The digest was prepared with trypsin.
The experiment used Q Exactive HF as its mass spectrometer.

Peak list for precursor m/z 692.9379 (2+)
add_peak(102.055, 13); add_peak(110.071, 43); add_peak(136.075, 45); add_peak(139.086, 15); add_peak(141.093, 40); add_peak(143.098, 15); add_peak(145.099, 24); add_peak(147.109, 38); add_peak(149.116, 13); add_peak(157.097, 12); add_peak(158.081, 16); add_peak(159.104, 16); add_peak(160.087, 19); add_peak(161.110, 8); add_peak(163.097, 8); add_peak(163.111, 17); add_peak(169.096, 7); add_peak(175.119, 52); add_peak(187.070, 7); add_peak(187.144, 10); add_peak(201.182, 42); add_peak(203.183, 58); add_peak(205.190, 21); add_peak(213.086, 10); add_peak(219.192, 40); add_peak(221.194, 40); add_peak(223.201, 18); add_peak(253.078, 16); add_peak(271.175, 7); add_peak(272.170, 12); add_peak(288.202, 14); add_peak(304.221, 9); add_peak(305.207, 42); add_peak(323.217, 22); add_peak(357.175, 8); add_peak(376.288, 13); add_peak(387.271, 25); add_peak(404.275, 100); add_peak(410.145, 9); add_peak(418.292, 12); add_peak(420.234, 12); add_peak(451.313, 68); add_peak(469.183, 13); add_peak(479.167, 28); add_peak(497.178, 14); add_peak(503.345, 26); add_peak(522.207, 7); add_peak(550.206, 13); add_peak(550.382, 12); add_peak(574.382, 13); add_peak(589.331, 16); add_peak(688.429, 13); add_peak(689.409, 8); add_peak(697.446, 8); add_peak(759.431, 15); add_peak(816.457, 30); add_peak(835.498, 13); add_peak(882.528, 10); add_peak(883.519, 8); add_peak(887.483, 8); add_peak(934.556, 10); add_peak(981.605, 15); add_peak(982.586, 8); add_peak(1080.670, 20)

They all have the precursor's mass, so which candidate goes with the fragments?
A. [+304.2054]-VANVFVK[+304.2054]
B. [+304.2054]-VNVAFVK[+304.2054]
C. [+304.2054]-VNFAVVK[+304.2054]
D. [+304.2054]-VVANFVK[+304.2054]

D, [+304.2054]-VVANFVK[+304.2054]. Matched b and y fragment ions: 8 for A, 8 for B, 6 for C and 11 for D.

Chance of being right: 99%
Ions assigned:
305.207	tag ion
376.288	a1
404.275	b1
451.313	y1
503.345	b2
550.382	y2
574.382	b3
688.429	b4
697.446	y3
835.498	b5
882.528	y5
934.556	b6
981.605	y6